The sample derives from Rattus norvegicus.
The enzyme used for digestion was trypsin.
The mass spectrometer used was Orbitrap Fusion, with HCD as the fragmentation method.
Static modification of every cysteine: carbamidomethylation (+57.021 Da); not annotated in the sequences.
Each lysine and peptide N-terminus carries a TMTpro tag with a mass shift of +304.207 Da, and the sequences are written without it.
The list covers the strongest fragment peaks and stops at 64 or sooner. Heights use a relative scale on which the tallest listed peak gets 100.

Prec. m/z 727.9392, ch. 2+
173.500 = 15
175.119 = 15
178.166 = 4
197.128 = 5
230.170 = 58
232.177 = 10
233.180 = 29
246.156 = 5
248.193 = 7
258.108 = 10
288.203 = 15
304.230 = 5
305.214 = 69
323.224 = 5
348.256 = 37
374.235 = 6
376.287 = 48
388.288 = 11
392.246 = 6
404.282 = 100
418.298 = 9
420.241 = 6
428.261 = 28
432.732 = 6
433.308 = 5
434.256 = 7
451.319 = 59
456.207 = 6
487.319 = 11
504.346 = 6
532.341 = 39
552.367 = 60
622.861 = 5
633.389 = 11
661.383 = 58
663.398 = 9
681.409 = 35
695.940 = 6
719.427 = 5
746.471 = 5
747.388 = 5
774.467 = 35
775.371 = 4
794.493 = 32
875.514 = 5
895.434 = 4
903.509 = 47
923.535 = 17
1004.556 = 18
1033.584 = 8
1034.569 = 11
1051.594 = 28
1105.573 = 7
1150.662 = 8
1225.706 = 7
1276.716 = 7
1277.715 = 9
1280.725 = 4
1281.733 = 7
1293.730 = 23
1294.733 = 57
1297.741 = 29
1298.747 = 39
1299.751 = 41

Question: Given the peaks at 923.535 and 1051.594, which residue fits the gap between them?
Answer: With a residue mass of 128.059, glutamine (Q) matches the gap of 128.059.

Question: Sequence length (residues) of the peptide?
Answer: Its length is 7 residues.

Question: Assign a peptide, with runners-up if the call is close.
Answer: VQELETK
Posterior probability: 0.99
Lower-ranked matches: nothing close

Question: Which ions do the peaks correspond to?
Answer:
b1	404.28
tag ion	305.21
y2	552.37
y1	451.32
b3	661.38
a1	376.29
b5	903.51
b2	532.34
y3	681.41
b4	774.47
y4	794.49
y6	1051.59
b6	1004.56
y5	923.54
y6-NH3	1034.57
a3	633.39
QE internal	258.11
y3-H2O	663.40
y6-H2O	1033.58
a2	504.35
a4	746.47
a5	875.51
precursor-NH3^2	719.43
y1-H2O	433.31

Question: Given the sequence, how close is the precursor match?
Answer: With a calculated m/z of 727.9391, the error comes to +0.1 ppm.